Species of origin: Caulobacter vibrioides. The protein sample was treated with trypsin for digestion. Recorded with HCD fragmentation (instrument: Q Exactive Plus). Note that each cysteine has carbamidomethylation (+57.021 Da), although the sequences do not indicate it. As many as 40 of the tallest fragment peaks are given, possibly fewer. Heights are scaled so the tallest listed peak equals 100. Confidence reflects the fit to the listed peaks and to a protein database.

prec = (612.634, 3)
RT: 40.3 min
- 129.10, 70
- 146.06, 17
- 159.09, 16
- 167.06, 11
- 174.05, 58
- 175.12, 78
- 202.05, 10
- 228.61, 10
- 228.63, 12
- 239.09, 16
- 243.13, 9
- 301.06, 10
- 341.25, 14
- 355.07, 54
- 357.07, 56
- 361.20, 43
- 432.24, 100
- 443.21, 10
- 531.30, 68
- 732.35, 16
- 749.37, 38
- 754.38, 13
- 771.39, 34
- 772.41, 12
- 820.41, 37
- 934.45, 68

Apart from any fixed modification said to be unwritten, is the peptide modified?
Yes, record dioxidation on W12.

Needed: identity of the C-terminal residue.
Arginine, i.e. R.

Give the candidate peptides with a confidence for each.
KIVSDGNGMNAW[Dioxidation]VAWR
Confidence in the match: 90%
Not ruled out: none

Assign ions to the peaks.
159.09 Imm-W | 175.12 y1 | 341.25 b3 | 361.20 y2 | 432.24 y3 | 443.21 b9-NH3++ | 531.30 y4 | 732.35 y5-NH3 | 749.37 y5 | 754.38 b8-NH3 | 771.39 b8 | 820.41 y6 | 934.45 y7